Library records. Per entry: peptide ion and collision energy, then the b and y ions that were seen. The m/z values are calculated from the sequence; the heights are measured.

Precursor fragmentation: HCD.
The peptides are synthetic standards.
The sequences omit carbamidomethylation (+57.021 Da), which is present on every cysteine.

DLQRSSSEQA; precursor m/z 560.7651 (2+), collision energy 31
(218.1135 23) = y2 / (229.1183 19) = b2 / (347.1561 2) = y3 / (357.1768 4) = b3 / (387.6907 2) = b7++ / (452.2120 13) = b8++
(513.2780 15) = b4 / (516.2413 5) = b9++ / (600.3100 11) = b5 / (687.3420 32) = b6 / (764.3533 10) = y7 / (774.3741 44) = b7
(892.4119 13) = y8 / (903.4166 100) = b8 / (1031.4752 5) = b9

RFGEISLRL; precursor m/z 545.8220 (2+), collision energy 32
(132.1019 33) = y1 / (480.2747 100) = b8++ / (488.3191 33) = y4 / (490.2408 67) = b4 / (601.4032 50) = y5 / (603.3250 50) = b5
(690.3569 83) = b6 / (787.4672 67) = y7 / (803.4410 67) = b7 / (934.5356 100) = y8

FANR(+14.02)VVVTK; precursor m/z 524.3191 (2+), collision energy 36
(147.1128 62) = y1 / (219.1128 7) = b2 / (248.1605 81) = y2 / (252.1399 4) = b4++ / (301.6741 17) = b5++ / (347.2289 15) = y3
(351.2083 9) = b6++ / (446.2973 2) = y4 / (450.7849 2) = y8++ / (503.2725 17) = b4 / (545.3657 2) = y5 / (602.3409 40) = b5
(701.4093 100) = b6 / (800.4777 90) = b7 / (829.5254 11) = y7 / (900.5625 7) = y8 / (901.5254 30) = b8

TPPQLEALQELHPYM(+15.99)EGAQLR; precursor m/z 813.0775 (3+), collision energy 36
(175.1190 37) = y1 / (199.1077 69) = b2 / (288.2030 6) = y2 / (296.1605 14) = b3 / (416.2616 9) = y3 / (424.2191 17) = b4
(487.2987 6) = y4 / (492.2344 3) = y8++ / (537.3031 14) = b5 / (540.7607 17) = y9++ / (544.3202 54) = y5 / (609.2902 14) = y10++
(665.8323 3) = y11++ / (666.3457 9) = b6 / (673.3628 26) = y6 / (737.3828 3) = b7 / (794.3828 11) = y13++ / (820.3982 17) = y7
(850.4669 3) = b8 / (850.9249 6) = y14++ / (886.4434 11) = y15++ / (950.9647 6) = y16++ / (978.5255 3) = b9 / (983.4615 14) = y8
(1007.5068 23) = y17++ / (1071.5360 3) = y18++ / (1080.5143 100) = y9 / (1120.0624 9) = y19++ / (1217.5731 23) = y10 / (1330.6572 9) = y11
(1459.6998 6) = y12 / (1587.7584 3) = y13

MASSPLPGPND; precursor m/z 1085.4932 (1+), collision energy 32
(203.0849 1) = b2 / (248.0877 1) = y2 / (345.1405 24) = y3 / (377.1489 2) = b4 / (402.1619 11) = y4 / (474.2017 2) = b5
(499.2147 100) = y5 / (612.2988 2) = y6 / (709.3515 5) = y7 / (741.3600 1) = b8 / (796.3835 1) = y8